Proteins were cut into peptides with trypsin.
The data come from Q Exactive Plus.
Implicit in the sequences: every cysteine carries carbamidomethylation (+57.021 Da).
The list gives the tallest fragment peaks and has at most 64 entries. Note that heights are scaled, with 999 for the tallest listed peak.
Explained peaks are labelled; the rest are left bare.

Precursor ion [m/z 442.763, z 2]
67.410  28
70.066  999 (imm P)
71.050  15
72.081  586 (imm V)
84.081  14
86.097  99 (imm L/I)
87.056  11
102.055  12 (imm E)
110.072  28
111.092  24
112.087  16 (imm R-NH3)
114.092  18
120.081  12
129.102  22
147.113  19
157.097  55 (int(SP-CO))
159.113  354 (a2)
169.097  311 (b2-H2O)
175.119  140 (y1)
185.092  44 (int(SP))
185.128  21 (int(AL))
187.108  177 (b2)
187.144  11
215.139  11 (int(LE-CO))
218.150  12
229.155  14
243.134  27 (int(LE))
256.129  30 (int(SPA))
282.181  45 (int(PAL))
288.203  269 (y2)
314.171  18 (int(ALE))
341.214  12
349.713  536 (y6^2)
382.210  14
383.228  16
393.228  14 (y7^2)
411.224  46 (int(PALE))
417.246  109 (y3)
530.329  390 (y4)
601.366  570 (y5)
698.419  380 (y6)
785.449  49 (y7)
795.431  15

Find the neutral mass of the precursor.
The value is 883.511 Da, the product of (m/z − 1.00728) and 2.

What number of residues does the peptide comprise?
Length: 8 residues.

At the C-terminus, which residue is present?
R, arginine.

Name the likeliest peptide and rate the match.
VSPALELR
Reliability: very strong

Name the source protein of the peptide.
Nidogen 1 (A0A8C0PV30), residues 53 to 60; number of other genes with the same peptide: 5.

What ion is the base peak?
The peak at m/z 70.066 belongs to imm P, i.e. the immonium ion of proline.

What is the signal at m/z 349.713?
m/z 349.713 is assigned as y6^2, that is, the last 6 residues (PALELR), charge 2+.